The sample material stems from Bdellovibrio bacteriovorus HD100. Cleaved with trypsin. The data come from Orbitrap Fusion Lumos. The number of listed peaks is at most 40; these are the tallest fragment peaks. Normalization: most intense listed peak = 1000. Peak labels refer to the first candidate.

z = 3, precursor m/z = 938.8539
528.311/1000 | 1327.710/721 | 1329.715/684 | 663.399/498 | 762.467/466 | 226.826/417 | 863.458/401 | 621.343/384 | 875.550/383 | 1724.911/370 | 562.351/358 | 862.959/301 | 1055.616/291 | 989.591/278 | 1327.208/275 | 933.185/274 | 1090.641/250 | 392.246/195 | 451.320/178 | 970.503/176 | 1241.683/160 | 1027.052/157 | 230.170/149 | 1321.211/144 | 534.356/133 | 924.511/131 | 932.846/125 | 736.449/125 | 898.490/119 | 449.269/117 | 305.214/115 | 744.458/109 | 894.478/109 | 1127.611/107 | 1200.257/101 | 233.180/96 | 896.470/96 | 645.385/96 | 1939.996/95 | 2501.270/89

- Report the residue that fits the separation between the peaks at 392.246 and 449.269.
  The spacing comes out at 57.023. That corresponds to glycine (G), residue mass 57.021.

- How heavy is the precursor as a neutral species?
  With 1.00728 as the proton mass, (m/z − 1.00728) × 3 = 2813.540 Da.

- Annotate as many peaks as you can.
  451.320 is y1, 736.449 is y4, 1055.616 is y6, 528.311 is y6++, 1241.683 is y8, 621.343 is y8++, 1724.911 is y13, 862.959 is y13++, 1939.996 is y15, 970.503 is y15++, 1027.052 is y16++, 392.246 is b1, 449.269 is b2, 562.351 is b3, 663.399 is b4, 762.467 is b5, 875.550 is b6, 989.591 is b7, 1090.641 is b8, 645.385 is b4-H2O, 744.458 is b5-H2O, 534.356 is a3, 932.846 is parent-H2O+++, 933.185 is parent-NH3+++, 305.214 is cleaved tag, 863.458 is y13++ 13C

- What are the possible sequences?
  [TMTpro]-SGLTVLNTPGTIDADYRGEVK[TMTpro]
Estimated confidence: 99%

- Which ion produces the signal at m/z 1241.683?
  The peak at m/z 1241.683 is y8: the last 8 residues (ADYRGEVK), charge 1+.

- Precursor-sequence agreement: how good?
  Compared with the calculated m/z (938.8546), the error amounts to -0.8 ppm.

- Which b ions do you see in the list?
  b1, b2, b3, b4, b5, b6, b7 and b8.